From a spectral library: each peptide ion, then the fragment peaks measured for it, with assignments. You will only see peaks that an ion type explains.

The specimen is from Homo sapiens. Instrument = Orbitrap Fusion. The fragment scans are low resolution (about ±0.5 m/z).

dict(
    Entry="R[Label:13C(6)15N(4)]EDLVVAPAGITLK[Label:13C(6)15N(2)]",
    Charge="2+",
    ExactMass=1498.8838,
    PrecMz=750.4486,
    peak_list=[(137.08, 58, "y1-H2O"), (155.10, 53, "y1"), (268.17, 34, "y2 or a2"), (369.17, 42, "y3"), (397.16, 13, "b7 2+"), (411.16, 34, "b3"), (509.83, 23, "b10 2+"), (617.03, 22, "b12 2+"), (623.29, 18, "b5"), (707.43, 31, "y7"), (722.36, 41, "b6"), (723.34, 21, "b6 iso1"), (741.39, 34, "parent-H2O 2+"), (778.39, 14, "y8"), (793.41, 100, "b7"), (794.37, 39, "b7 iso1"), (961.48, 22, "b9"), (1018.47, 78, "b10"), (1019.44, 41, "b10 iso1"), (1131.54, 34, "b11"), (1132.54, 23, "b11 iso1"), (1204.57, 22, "y12 or a12"), (1214.59, 23, "b12-H2O"), (1215.56, 17, "b12-H2O iso1"), (1232.60, 27, "b12"), (1233.55, 21, "b12 iso1"), (1345.63, 20, "b13")]
)
ID confidence: 0.99